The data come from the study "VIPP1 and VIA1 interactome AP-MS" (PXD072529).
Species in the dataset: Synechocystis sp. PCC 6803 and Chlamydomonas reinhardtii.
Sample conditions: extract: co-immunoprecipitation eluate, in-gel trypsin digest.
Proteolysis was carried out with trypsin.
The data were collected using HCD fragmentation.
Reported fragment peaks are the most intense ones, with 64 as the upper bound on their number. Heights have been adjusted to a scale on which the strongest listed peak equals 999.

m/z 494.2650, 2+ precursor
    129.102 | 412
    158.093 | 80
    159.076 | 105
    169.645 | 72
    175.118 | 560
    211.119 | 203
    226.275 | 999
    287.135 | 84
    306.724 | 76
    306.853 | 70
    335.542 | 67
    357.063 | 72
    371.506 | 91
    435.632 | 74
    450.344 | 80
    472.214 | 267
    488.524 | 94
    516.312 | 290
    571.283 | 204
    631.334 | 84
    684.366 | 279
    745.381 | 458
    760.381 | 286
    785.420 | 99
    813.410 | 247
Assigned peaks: y(1) +R 175.118 | y(4) +VLE 516.312 | y(5) +D 631.334 | y(6) +E 760.381 | b(4) 472.214 | b(5) +V 571.283 | b(6) +L 684.366 | b(7) +E 813.410 | y(1)-17 158.093 | y(2)-17 287.135 | b(2)-17 211.119
Best match: AREDVLER - 99%
Molecular formula: C40H70N14O15
Mass error: +1.0 ppm
Matched intensity: 48%
Cleavages seen: 6 of 7
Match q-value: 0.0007
Observed mass: 986.515 Da
Stretches of unproven order: A1-R2